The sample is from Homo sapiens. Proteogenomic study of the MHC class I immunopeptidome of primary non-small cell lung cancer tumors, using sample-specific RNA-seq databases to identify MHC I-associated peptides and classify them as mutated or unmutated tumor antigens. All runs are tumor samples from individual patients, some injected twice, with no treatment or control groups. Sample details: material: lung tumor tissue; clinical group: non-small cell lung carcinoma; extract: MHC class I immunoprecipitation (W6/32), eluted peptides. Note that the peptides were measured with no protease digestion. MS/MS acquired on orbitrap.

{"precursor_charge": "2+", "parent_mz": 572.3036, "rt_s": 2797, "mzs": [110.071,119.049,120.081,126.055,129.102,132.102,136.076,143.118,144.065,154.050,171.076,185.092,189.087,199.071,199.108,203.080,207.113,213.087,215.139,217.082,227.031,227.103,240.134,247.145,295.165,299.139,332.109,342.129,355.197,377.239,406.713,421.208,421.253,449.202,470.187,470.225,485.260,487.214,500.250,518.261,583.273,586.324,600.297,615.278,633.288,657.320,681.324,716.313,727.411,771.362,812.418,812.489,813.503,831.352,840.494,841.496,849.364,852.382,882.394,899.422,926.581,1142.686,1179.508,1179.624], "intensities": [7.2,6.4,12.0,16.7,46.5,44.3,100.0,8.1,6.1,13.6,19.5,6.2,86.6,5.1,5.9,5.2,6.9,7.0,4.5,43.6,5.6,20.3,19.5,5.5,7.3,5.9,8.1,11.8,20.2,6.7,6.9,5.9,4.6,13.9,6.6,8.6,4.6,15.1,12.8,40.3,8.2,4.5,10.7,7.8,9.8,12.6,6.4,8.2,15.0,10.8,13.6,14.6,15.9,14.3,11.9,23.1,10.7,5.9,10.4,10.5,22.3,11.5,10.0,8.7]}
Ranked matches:
* KEDNIGNQLL [high, 99%]
Modified residues: none | Molecular formula: C48H82N14O18 | Precursor error: -0.4 ppm | Explained intensity: 16% | Backbone bonds with an ion: 6 of 9 | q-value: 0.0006 | Protein: NF-kappa-B-repressing factor (NKRF, O15226) | Position in protein: 550-559 | Observed mass: 1142.593 Da
Fragment ions: 132.102 [y1], 240.134 [b2-H2O], 470.187 [b4-NH3], 487.214 [b4], 583.273 [b5-NH3], 600.297 [b5], 657.320 [b6], 771.362 [b7], 882.394 [b8-NH3], 899.422 [b8]
Probable co-eluting peptide: SEDPEKYYL, charge 2, m/z 572.26; its peaks: 217.082 [b2], 295.165 [y2], 332.109 [b3], 586.324 [y4], 812.418 [y6], 849.364 [b7]